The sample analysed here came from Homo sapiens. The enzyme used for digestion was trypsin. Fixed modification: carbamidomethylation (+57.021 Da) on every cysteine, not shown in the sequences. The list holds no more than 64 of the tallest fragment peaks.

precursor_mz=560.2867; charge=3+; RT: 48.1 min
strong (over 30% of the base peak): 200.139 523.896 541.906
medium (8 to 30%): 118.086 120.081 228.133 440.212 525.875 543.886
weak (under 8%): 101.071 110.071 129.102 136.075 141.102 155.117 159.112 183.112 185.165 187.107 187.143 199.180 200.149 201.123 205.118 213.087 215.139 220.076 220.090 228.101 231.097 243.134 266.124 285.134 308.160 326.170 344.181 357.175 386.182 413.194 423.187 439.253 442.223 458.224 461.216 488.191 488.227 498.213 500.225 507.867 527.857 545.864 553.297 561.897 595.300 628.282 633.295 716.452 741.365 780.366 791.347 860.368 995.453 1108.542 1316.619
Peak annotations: y1+ at 118.086; y2+ at 205.118; y5+ at 633.295; y6+ at 780.366; y8+ at 995.453; y9+ at 1108.542; b2+ at 228.133; b3+ at 357.175; b4+ at 458.224; y2-H2O+ at 187.107; b4-H2O+ at 440.212; b5-H2O+ at 553.297; a2+ at 200.139; int(IET-H2O) at 326.170; int(IET) at 344.181; int(TFH) at 386.182; int(FHQ) at 413.194; int(NTFH) at 500.225; imm. Q at 101.071; imm. H at 110.071; imm. F at 120.081; imm. Y at 136.075
Best hit: NIETIINTFHQYSV
ID confidence: 0.99
Mods: none
Bond coverage: 9 of 13
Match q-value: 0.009
Organism: Homo sapiens
Cleavage: one end was not made by the enzyme